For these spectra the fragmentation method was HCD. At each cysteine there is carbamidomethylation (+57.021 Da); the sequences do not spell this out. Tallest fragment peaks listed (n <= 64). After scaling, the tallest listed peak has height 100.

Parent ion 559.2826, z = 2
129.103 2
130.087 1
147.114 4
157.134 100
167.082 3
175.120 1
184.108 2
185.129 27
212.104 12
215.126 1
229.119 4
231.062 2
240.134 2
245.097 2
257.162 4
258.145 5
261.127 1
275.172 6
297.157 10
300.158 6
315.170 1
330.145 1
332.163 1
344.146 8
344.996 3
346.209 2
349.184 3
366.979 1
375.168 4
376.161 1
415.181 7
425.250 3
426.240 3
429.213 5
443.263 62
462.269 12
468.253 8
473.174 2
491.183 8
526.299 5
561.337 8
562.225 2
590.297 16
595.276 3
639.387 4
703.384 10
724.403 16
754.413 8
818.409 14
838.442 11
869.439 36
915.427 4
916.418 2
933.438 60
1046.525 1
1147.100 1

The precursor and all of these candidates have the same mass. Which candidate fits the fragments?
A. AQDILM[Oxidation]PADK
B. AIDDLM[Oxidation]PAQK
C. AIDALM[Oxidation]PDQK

B, namely AIDDLM[Oxidation]PAQK. b and y ions matched to peaks: 2 for A, 12 for B and 7 for C.

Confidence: secure
Peak labels: 129.103 -> y1-H2O; 130.087 -> y1-NH3; 147.114 -> y1; 157.134 -> a2; 185.129 -> b2; 229.119 -> int ID; 231.062 -> int DD; 245.097 -> int M[Oxidation]P; 257.162 -> y2-H2O; 258.145 -> y2-NH3; 261.127 -> int LM[Oxidation]; 275.172 -> y2; 297.157 -> int PAQ; 300.158 -> b3; 344.146 -> int IDD; 346.209 -> y3; 415.181 -> b4; 425.250 -> y4-H2O; 426.240 -> y4-NH3; 443.263 -> y4; 491.183 -> int DDLM[Oxidation]; 526.299 -> y5-CH4SO; 590.297 -> y5; 639.387 -> y6-CH4SO; 703.384 -> y6; 754.413 -> y7-CH4SO; 818.409 -> y7; 869.439 -> y8-CH4SO; 915.427 -> y8-H2O; 916.418 -> y8-NH3; 933.438 -> y8; 1046.525 -> y9